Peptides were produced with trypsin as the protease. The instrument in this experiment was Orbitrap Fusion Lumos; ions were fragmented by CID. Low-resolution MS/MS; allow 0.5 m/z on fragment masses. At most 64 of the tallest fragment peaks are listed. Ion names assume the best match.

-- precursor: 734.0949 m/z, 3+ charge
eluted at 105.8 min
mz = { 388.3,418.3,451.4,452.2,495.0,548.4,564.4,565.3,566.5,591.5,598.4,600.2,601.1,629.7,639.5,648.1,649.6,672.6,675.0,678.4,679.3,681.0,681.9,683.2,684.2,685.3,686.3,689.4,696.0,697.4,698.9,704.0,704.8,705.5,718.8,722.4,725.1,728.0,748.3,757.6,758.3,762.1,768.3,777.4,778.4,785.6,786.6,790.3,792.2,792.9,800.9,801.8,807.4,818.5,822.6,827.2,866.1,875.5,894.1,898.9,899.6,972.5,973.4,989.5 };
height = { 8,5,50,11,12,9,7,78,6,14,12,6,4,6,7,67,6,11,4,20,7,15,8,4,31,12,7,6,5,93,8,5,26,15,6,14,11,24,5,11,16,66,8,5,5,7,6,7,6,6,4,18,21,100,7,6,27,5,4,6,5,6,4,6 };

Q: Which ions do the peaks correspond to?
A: 451.4 (y1) | 565.3 (y2) | 678.4 (y3) | 807.4 (y4) | 705.5 (b4) | 591.5 (b8²⁺) | 648.1 (b9²⁺) | 697.4 (b10²⁺) | 762.1 (b11²⁺) | 818.5 (b12²⁺) | 564.4 (a3) | 728.0 (prec-H2O³⁺) | 452.2 (y1 isotope) | 566.5 (y2 isotope) | 679.3 (y3 isotope)

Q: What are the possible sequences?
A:
1) (+304.21)-SSLLPTDYLVEINK(+304.21) (0.99)